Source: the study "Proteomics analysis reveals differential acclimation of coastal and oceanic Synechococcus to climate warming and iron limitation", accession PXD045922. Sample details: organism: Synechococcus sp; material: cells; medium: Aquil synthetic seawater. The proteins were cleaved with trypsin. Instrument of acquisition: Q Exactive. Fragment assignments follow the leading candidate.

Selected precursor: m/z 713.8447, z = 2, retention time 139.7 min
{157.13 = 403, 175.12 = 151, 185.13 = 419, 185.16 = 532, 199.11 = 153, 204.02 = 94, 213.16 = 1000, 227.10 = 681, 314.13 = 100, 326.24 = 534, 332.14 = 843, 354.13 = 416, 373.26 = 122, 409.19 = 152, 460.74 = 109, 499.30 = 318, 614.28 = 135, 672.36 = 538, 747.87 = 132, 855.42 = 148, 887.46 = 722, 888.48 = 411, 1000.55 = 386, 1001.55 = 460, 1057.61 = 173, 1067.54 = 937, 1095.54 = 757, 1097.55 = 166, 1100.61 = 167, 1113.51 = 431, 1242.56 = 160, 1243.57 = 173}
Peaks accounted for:
mz,ion
354.13,y3
614.28,y5
855.42,y7
1242.56,y11
185.13,b2
157.13,a2
1243.57,y11 isotope
Putative peptide: LAEGNSIQLFPES and a sodium ion in place of a proton (+21.982 Da), position not fixed by the fragments
Confidence in the match: 0.40
Other candidates: another sequence or form [0.60]
Neutral mass: 1425.675 Da